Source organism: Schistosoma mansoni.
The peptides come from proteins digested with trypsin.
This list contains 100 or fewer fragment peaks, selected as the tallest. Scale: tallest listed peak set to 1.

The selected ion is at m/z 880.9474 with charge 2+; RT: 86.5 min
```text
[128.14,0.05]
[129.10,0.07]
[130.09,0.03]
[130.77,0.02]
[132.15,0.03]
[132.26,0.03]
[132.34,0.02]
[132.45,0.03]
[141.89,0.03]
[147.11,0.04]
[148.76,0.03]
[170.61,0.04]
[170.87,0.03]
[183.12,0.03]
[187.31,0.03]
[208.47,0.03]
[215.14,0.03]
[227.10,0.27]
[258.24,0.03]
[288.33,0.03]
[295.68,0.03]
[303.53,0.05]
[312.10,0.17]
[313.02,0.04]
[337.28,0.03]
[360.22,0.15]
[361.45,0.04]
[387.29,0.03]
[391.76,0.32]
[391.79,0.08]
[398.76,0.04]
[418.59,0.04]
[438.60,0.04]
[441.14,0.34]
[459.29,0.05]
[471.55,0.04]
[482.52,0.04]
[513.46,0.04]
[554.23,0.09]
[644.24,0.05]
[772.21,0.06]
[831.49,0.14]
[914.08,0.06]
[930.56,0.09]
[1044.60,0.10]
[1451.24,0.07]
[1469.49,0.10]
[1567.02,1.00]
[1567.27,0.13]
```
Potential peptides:
1. C[Pyro-carbamidomethyl]APELYNVASTLVNVK: moderate, 70%
Observed mass: 1759.880 Da
Annotation: y1-H2O = 129.10; y1-NH3 = 130.09; y1 = 147.11; b3 = 312.10; y3 = 360.22; b4 = 441.14; y4 = 459.29; b5 = 554.23; y8 = 831.49; y9 = 930.56; y10 = 1044.60